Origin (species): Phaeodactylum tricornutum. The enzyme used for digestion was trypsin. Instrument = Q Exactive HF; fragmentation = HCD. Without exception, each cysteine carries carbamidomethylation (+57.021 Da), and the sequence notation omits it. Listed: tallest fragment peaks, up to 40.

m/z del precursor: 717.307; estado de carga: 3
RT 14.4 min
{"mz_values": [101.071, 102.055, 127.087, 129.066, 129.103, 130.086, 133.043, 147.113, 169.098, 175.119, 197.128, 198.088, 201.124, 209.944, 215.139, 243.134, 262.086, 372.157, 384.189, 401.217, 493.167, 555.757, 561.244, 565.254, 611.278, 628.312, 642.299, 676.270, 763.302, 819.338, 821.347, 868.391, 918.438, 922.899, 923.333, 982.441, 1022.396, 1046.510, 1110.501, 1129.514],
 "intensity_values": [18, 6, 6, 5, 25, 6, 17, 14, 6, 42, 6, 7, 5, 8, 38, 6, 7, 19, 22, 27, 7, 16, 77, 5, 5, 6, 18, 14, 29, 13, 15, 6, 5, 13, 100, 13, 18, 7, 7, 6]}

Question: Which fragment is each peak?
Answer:
y1: 175.119
y3: 401.217
y4: 561.244
y5: 676.270
y6: 763.302
y7: 923.333
y8: 1022.396
b2: 243.134
y3-NH3: 384.189
b3-H2O: 372.157
b5-H2O: 642.299
b7-H2O: 868.391
b8-H2O: 982.441
b9-H2O: 1110.501
b9-H2O++: 555.757
a1: 102.055
a2: 215.139
int. M[+15.9949]N: 262.086
imm. Q: 101.071
imm. C(cam): 133.043

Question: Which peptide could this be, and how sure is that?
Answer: ELM[+15.9949]NRPENQVCSDCPER (0.99)

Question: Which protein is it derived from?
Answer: Arf-GAP domain-containing protein (PTTT1_LOCUS18612, A0A8J9T1N8), residues 13 to 29.

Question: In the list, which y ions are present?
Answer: y1, y3, y4, y5, y6, y7 and y8.

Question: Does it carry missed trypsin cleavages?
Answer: No.

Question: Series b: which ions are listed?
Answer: b2.